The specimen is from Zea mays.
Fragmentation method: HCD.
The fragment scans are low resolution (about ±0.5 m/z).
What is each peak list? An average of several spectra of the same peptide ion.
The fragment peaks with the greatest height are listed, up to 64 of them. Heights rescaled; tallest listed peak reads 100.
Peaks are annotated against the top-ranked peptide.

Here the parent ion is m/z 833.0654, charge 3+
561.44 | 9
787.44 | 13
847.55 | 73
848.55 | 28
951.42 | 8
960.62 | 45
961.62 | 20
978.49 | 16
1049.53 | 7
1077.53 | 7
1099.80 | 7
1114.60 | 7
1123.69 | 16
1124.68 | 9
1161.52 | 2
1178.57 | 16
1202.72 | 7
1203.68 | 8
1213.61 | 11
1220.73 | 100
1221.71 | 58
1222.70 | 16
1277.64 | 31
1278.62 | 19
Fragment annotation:
ion	m/z
y10+	1220.73
y7+	847.55
y10+ M+1	1221.71
y8+	960.62
b12+	1277.64
y7+ M+1	848.55
y8+ M+1	961.62
b12+ M+1	1278.62
y9+	1123.69
b11+	1178.57
y4+	561.44
y9+ M+1	1124.68
y10-NH3+	1203.68
y19++	1099.80
y10-H2O+	1202.72
Suggested sequence: SLVYSGDHDM[Oxidation]GVPYIGTQSWIR (0.90)
Intensity explained: 84%; Order not fixed by the main ion series: S1-V3, Y4-G11, G16-Q18, S19-R22